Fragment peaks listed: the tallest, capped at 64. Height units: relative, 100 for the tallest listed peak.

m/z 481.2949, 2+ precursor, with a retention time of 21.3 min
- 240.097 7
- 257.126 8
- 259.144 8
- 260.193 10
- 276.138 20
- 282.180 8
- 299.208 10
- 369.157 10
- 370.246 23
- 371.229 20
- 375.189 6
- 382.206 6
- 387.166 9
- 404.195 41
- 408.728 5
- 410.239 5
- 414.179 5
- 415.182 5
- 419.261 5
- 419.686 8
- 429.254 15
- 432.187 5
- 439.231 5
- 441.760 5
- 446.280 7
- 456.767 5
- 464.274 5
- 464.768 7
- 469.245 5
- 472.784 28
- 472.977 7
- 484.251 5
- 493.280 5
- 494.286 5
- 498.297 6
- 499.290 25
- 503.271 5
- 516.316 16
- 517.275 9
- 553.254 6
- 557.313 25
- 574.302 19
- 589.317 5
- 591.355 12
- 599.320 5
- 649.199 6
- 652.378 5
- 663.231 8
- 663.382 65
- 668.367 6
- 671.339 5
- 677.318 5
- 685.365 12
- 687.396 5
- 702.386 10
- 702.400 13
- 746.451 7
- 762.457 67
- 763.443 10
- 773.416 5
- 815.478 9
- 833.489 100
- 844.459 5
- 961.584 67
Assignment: KAVFQQLK, 0.99
Elemental formula: C45H76N12O11; Error: -0.4 ppm; Matched intensity: 67%; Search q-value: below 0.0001; Protein match: Probable coniferyl aldehyde dehydrogenase (calB, Q9A777); Protein's organism: Caulobacter vibrioides; Measured neutral mass: 960.575 Da; Residues the ladder does not order: none
Annotated peaks: {"internal QQ": 257.126, "y2": 260.193, "b3-NH3": 282.180, "b3": 299.208, "y3-H2O": 370.246, "y3-NH3": 371.229, "internal FQQ": 404.195, "y7-NH3^2+": 408.728, "b4-NH3": 429.254, "b4": 446.280, "p-NH3^2+": 472.784, "y4-NH3": 499.290, "y4": 516.316, "internal FQQL": 517.275, "b5-NH3": 557.313, "y5": 663.382, "b6-NH3": 685.365, "b6": 702.400, "y6": 762.457, "b7": 815.478, "y7": 833.489, "p": 961.584}

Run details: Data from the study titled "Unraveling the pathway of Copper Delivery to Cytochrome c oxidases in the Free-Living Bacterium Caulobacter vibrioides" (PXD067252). This sample is of Caulobacter vibrioides NA1000 origin. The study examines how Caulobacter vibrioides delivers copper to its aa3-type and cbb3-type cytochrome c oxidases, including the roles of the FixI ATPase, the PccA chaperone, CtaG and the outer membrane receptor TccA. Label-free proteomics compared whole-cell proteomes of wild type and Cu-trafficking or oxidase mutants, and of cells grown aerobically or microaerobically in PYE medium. Conditions of this sample: strain: NA1000; material: whole cells. Proteins were proteolysed with trypsin. Acquisition instrument: timsTOF Pro.